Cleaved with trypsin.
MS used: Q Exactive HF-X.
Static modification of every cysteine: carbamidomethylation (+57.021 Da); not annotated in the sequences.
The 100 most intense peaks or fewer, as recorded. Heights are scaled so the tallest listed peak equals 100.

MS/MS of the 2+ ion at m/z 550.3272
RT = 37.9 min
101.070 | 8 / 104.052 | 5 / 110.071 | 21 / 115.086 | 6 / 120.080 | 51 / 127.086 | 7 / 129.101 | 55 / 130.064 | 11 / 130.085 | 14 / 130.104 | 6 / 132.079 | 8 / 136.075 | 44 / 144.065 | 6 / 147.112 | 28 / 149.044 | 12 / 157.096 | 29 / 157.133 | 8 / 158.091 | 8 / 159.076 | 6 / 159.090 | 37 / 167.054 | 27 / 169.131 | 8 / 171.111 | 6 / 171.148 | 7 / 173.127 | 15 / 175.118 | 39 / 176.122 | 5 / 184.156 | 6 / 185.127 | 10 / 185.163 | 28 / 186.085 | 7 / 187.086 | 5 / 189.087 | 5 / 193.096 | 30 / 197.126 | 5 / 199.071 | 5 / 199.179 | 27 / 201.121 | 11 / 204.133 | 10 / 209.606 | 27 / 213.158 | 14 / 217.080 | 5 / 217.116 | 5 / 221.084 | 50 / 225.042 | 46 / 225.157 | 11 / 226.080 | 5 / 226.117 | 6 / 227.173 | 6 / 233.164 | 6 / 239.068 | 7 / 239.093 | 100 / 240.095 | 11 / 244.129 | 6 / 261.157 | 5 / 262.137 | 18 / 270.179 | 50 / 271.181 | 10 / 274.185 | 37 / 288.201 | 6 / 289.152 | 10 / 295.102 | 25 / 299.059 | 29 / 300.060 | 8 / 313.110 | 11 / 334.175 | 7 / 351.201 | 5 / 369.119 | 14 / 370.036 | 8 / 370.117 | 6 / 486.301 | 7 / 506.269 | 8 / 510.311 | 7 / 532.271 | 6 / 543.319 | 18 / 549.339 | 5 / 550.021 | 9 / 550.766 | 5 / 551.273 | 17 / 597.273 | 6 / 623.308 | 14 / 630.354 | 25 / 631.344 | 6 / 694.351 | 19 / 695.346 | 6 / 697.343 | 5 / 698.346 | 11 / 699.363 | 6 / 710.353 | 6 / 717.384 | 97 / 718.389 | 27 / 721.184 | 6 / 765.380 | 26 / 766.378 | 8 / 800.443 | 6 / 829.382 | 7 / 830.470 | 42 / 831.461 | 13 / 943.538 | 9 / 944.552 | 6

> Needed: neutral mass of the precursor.
Applying (m/z − 1.00728) × 2 yields 1098.640 Da.

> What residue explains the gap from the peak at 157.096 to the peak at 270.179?
A gap of 113.083 fits leucine or isoleucine (L/I), residue mass 113.084.

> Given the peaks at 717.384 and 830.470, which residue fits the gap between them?
Between the peaks lies a gap of 113.086, matching leucine or isoleucine (L/I), for which the residue mass is 113.084.

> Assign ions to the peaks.
175.118: y1 +R | 486.301: y4 +PLT | 543.319: y5 +G | 630.354: y6 +S | 717.384: y7 +S | 830.470: y8 +I | 943.538: y9 +L | 157.096: b2 +GV | 270.179: b3 +L | 158.091: y1-NH3 | 699.363: y7-H2O | 129.101: a2 | 130.104: a2 isotope | 176.122: y1 isotope | 271.181: b3 isotope | 718.389: y7 isotope

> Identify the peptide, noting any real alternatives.
GVLISSGPLTR
Est. probability: 99%

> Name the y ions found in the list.
y1, y4, y5, y6, y7, y8 and y9.